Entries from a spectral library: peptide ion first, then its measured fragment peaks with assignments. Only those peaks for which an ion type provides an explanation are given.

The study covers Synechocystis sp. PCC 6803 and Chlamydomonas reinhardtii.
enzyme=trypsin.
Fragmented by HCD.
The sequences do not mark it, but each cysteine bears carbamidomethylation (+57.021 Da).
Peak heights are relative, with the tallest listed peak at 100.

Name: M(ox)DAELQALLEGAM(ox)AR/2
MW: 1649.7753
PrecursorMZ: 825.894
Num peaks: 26
199.072 17 b2-CH4SO
263.069 65 b2
334.106 100 b3
399.152 13 b4-CH4SO
435.155 16 a4
457.250 27 y5-CH4SO
463.148 65 b4
512.234 16 b5-CH4SO
521.250 44 y5
576.232 32 b5
586.291 23 y6-CH4SO
650.289 66 y6
699.375 67 y7-CH4SO
763.372 88 y7
775.326 22 b7
812.461 61 y8-CH4SO
876.457 92 y8
883.497 74 y9-CH4SO
947.492 93 y9
1011.559 78 y10-CH4SO
1058.521 20 y10-NH3
1075.551 94 y10
1124.642 66 y11-CH4SO
1188.634 46 y11
1253.682 37 y12-CH4SO
1317.676 24 y12
Confidence: 0.99

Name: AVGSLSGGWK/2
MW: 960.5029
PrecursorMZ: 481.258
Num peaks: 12
129.102 4 y1-H2O
143.118 89 a2
147.112 5 y1
171.112 22 b2
333.191 8 y2
390.213 5 y3
447.234 14 y4
534.265 17 y5
647.349 12 y6
734.376 6 y7
773.391 5 y8-H2O
791.402 100 y8
Confidence: 0.99

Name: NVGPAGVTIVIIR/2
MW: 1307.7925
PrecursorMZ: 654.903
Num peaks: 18
127.087 22 int(GP-CO)
141.102 14 int(PA-CO)
155.081 17 int(GP)
169.097 20 int(PA)
175.118 15 y1
186.123 91 a2
214.118 34 b2
226.118 22 int(GPA)
271.139 10 b3
500.350 12 y4
613.436 18 y5
714.485 75 y6
813.555 23 y7
870.574 85 y8
941.610 30 y9
1038.665 59 y10
1078.659 14 y11-NH3
1095.685 100 y11
Confidence: 0.99

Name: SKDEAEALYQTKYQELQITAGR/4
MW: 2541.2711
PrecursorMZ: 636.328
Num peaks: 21
136.075 62 immonium Y
158.092 6 y1-NH3
173.092 8 int(TA)
175.119 6 y1
216.133 14 b2
232.141 7 y2
242.149 8 int(LQ)
303.177 15 y3
314.182 9 y6-H2O++
404.224 95 y4
517.307 100 y5
628.341 19 y16+++
645.366 36 y6
682.838 7 b12++
828.396 17 b14++
883.913 10 b15-H2O++
884.410 12 b15-NH3++
887.496 7 y8
892.917 69 b15++
949.467 13 b16++
1013.488 14 b17++
Confidence: 0.99